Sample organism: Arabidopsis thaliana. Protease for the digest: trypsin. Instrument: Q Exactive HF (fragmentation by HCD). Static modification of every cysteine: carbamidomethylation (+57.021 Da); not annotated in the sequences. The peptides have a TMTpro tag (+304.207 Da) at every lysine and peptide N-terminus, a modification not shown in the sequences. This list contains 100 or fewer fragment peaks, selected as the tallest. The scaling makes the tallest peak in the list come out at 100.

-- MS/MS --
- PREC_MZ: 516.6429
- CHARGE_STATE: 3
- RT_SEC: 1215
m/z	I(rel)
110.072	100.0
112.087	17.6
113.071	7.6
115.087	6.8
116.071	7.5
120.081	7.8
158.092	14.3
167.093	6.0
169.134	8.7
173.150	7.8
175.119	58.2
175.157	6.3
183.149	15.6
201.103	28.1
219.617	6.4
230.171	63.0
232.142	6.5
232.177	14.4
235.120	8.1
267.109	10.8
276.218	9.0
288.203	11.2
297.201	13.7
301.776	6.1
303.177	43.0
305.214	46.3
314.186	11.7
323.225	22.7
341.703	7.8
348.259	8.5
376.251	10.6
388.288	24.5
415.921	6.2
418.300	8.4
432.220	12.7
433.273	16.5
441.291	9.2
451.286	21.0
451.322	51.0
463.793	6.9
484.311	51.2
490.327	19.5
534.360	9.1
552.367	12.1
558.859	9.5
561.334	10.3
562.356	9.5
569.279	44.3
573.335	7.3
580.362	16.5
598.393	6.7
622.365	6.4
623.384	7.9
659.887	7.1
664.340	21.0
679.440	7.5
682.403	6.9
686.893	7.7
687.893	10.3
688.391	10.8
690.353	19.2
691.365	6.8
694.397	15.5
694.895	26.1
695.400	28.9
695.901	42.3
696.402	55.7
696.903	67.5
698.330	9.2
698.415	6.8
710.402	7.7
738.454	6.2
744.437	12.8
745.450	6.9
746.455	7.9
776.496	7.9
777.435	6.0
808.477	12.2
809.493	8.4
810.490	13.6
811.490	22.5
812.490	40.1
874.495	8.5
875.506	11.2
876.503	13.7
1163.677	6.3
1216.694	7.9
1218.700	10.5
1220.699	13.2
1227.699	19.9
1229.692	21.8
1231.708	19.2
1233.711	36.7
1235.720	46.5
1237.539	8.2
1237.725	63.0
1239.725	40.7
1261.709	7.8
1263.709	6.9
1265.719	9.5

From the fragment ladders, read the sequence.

Precursor at m/z 516.6429 and 3+, hence neutral mass 1546.907 Da.

Reading the y ions from the C-terminus, with water plus a proton (19.018) as the start:
y1 175.119: +156.101 = R
y2 232.142: +57.023 = G
y3 303.177: +71.035 = A
y4 432.220: +129.043 = E
y5 569.279: +137.059 = H
y6 698.330: +129.051 = E
Going from the last y ion to the whole peptide (MH+): 849.58 = possibly K(+304.21) + L/I, after taking off the terminal +304.21 (order not shown)

Partial sequence: <849.58>EHEAGR.

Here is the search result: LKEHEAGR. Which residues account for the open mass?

Gap 849.58 -> (tmtpro)-LK(tmtpro) (849.593)
Its calculated mass is 1546.908 Da, and the precursor gives 1546.907.

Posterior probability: 0.99
Interpreted peaks:
mz,ion
110.072,Imm-H
175.119,y1
305.214,cleaved tag
569.279,y5
303.177,y3
490.327,b3++
112.087,Imm-R-NH3
158.092,y1-NH3
432.220,y4
558.859,b4++
698.330,y6
418.300,b1
623.384,b5++
232.142,y2